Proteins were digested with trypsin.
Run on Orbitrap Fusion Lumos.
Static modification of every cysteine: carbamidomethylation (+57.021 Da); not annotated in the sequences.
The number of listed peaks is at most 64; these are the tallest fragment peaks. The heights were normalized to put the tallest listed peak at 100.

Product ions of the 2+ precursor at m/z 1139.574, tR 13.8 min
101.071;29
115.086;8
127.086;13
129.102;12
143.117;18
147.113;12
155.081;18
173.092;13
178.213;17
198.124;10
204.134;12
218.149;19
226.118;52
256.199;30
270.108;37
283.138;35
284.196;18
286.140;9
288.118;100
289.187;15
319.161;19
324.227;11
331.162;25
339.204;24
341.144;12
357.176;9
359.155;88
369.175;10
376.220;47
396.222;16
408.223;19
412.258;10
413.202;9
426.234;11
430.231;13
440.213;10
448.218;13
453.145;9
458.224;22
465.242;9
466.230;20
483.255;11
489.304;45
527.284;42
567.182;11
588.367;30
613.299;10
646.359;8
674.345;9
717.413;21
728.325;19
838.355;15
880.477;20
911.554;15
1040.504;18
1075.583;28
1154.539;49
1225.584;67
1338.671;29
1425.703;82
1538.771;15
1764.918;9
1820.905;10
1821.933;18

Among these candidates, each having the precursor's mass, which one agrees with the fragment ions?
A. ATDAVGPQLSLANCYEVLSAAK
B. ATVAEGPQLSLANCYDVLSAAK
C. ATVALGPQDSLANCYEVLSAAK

A, namely ATDAVGPQLSLANCYEVLSAAK. Matching b and y ions: 20 for A, 7 for B and 15 for C.

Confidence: 0.99
Fragment assignments: 101.071 -> immonium Q; 129.102 -> y1-18; 147.113 -> y1; 155.081 -> b2-18; 173.092 -> b2; 198.124 -> int PQ-28; 218.149 -> y2; 226.118 -> int PQ; 270.108 -> b3-18; 283.138 -> int GPQ; 286.140 -> int DAV; 288.118 -> b3; 289.187 -> y3; 331.162 -> a4; 339.204 -> int PQL; 341.144 -> b4-18; 359.155 -> b4; 376.220 -> y4; 396.222 -> int GPQL; 426.234 -> int PQLS; 430.231 -> a5; 440.213 -> b5-18; 453.145 -> int CYE; 458.224 -> b5; 489.304 -> y5; 567.182 -> int NCYE; 588.367 -> y6; 613.299 -> y11^2+; 717.413 -> y7; 880.477 -> y8; 1040.504 -> y9; 1154.539 -> y10; 1225.584 -> y11; 1338.671 -> y12; 1425.703 -> y13; 1538.771 -> y14; 1820.905 -> y17